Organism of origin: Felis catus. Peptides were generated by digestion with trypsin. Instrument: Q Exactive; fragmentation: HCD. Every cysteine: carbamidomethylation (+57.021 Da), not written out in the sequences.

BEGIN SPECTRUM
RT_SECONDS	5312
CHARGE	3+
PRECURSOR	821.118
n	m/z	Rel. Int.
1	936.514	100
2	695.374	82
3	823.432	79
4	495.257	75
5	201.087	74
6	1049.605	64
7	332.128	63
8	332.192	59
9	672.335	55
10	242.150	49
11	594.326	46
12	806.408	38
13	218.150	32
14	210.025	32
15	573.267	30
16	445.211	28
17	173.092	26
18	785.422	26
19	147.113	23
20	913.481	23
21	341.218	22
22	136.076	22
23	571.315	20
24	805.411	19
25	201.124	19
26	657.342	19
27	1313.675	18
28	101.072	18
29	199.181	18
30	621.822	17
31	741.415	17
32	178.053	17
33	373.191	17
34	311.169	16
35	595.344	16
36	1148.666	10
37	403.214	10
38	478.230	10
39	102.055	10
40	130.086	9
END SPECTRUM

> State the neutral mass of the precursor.
From (m/z − 1.00728) × 3 we get 2460.332 Da.

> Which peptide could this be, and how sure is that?
AEMLQVLQSLEAVLIQTVYNAK [99%]

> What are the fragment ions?
y(1): 147.11
y(2): 218.15
y(3): 332.19
y(4): 495.26
y(5): 594.33
y(6): 695.37
y(7): 823.43
y(8): 936.51
y(9): 1049.61
y(10): 1148.67
b(2): 201.09
b(3): 332.13
b(4): 445.21
b(5): 573.27
b(6): 672.34
b(7): 785.42
b(8): 913.48
b(12): 1313.68
y(1)-NH3: 130.09
y(2)-NH3: 201.12
y(4)-NH3: 478.23
y(7)-NH3: 806.41
y(7)-H2O^2: 403.21
a(2): 173.09
int(LQ): 242.15
int(LQV): 341.22
int(MLQ): 373.19
immonium Q: 101.07
immonium E: 102.06
immonium Y: 136.08

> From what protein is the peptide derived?
Heparan sulfate proteoglycan 2 (HSPG2, A0ABI8AJX6), residues 697 to 718.

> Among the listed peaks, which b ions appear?
b2, b3, b4, b5, b6, b7, b8 and b12.

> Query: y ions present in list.
y1, y2, y3, y4, y5, y6, y7, y8, y9 and y10.

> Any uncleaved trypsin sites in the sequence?
No, none.